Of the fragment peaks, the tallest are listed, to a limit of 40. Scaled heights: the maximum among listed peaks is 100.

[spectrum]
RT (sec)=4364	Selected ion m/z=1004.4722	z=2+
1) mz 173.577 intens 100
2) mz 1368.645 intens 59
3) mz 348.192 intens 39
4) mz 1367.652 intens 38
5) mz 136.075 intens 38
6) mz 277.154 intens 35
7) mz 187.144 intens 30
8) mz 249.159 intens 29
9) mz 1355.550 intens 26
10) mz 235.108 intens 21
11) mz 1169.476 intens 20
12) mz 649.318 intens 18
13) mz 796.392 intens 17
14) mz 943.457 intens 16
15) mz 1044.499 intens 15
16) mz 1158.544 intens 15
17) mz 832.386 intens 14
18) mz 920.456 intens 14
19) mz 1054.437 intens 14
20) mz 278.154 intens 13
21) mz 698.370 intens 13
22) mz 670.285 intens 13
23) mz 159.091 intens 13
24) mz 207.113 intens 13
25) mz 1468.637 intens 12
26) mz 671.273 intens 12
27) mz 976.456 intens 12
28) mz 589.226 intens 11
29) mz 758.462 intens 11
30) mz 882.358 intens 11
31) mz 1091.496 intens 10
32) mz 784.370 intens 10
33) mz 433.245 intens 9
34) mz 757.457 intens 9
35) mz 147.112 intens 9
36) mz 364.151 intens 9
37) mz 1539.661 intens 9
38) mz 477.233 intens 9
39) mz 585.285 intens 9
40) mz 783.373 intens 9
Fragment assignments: 147.112 y(1), 278.154 y(2), 670.285 y(5), 783.373 y(6), 1367.652 y(12), 277.154 b(2), 348.192 b(3), 249.159 a(2), 364.151 int AYE, 585.285 int PSDTAL, 136.075 imm(Y), 784.370 y(6) isotope, 1368.645 y(12) isotope
Suggested sequence: LYAYEPSDTALLYDNMK picked at isotope +1
Confidence: likely
Neutral mass: 2006.930 Da (M+1 peak)

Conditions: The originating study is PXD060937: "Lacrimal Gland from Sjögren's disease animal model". This one is from Mus musculus. Sample details: material: lacrimal gland; strain: NOR/LtJ (NOD-derived); health: Sjögren's disease model (dry eye); time: 38 weeks of age; extract: urea lysate, S-Trap tryptic digest. Digestion of the proteins employed trypsin. Mass spectrometer Orbitrap Fusion ETD, fragmentation HCD.